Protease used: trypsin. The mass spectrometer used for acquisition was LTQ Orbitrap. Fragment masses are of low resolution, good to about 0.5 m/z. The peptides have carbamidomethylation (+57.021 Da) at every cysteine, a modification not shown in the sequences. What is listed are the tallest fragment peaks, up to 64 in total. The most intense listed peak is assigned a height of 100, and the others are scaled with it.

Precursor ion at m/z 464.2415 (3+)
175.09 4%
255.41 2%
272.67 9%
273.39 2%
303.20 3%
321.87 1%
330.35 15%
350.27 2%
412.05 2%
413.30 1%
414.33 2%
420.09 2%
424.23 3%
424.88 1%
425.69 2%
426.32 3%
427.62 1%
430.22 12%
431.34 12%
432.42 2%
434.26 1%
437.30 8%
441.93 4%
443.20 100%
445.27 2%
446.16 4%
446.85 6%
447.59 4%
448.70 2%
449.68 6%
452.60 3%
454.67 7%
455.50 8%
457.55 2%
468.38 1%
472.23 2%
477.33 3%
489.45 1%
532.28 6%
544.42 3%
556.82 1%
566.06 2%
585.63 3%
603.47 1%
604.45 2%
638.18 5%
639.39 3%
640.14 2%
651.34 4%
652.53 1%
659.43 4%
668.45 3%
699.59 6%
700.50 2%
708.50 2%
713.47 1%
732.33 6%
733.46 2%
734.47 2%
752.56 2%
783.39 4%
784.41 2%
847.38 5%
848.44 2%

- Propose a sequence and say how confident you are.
  LM[Oxidation]RDAEDLQKR (99%)

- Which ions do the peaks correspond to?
    330.35 y(5)^2+
  431.34 y(3)
  430.22 y(7)^2+
  272.67 y(4)^2+
  732.33 b(6)
  532.28 b(4)
  847.38 b(7)
  659.43 y(5)
  175.09 y(1)
  303.20 y(2)
  544.42 y(4)
  424.23 b(7)^2+
  848.44 b(7) isotope
  566.06 y(9)^2+
  432.42 y(3) isotope
  733.46 b(6) isotope